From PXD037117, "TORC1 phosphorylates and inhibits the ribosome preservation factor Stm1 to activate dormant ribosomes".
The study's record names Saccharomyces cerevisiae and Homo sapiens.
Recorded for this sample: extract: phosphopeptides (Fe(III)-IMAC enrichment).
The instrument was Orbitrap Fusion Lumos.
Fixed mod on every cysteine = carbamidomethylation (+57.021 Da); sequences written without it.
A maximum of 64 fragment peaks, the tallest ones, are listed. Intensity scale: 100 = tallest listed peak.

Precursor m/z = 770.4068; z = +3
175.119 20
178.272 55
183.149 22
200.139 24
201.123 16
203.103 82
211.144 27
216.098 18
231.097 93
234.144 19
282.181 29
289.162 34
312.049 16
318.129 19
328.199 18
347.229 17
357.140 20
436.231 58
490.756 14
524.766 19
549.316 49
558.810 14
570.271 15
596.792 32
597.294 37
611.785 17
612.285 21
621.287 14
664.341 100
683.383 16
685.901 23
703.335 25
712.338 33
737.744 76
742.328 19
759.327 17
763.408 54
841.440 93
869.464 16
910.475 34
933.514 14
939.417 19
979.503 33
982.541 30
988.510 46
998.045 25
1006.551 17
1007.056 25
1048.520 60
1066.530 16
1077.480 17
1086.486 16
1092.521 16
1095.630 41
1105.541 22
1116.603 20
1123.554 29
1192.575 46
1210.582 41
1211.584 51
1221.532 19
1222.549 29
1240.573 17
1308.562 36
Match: AKQQQVWLIKFPS(ph)NVDISK
Confidence in the match: 0.98
Mods: phosphorylation on S13; Chemical formula: C103H166N27O31P; Error: +0.2 ppm; Measured neutral mass: 2308.199 Da; Residues the ladder does not order: A1-K2, Q4-V6, P12-D16, S18-K19
Peak labels:
175.119 20 <unassigned>
178.272 55 <unassigned>
183.149 22 <unassigned>
200.139 24 <b2>
201.123 16 <unassigned>
203.103 82 <unassigned>
211.144 27 <unassigned>
216.098 18 <unassigned>
231.097 93 <unassigned>
234.144 19 <y2>
282.181 29 <unassigned>
289.162 34 <unassigned>
312.049 16 <unassigned>
318.129 19 <unassigned>
328.199 18 <b3>
347.229 17 <y3>
357.140 20 <unassigned>
436.231 58 <unassigned>
490.756 14 <unassigned>
524.766 19 <unassigned>
549.316 49 <unassigned>
558.810 14 <y10-H3PO4++>
570.271 15 <unassigned>
596.792 32 <unassigned>
597.294 37 <unassigned>
611.785 17 <unassigned>
612.285 21 <unassigned>
621.287 14 <unassigned>
664.341 100 <y11++>
683.383 16 <b6>
685.901 23 <b11++>
703.335 25 <unassigned>
712.338 33 <unassigned>
737.744 76 <precursor-H3PO4+++>
742.328 19 <unassigned>
759.327 17 <unassigned>
763.408 54 <unassigned>
841.440 93 <y8-H3PO4>
869.464 16 <b7>
910.475 34 <unassigned>
933.514 14 <unassigned>
939.417 19 <y8>
979.503 33 <unassigned>
982.541 30 <b8>
988.510 46 <y9-H3PO4>
998.045 25 <unassigned>
1006.551 17 <y17-H3PO4++>
1007.056 25 <y17-H3PO4++ M+1>
1048.520 60 <unassigned>
1066.530 16 <unassigned>
1077.480 17 <unassigned>
1086.486 16 <y9>
1092.521 16 <unassigned>
1095.630 41 <b9>
1105.541 22 <unassigned>
1116.603 20 <y10-H3PO4>
1123.554 29 <unassigned>
1192.575 46 <unassigned>
1210.582 41 <unassigned>
1211.584 51 <unassigned>
1221.532 19 <unassigned>
1222.549 29 <unassigned>
1240.573 17 <unassigned>
1308.562 36 <unassigned>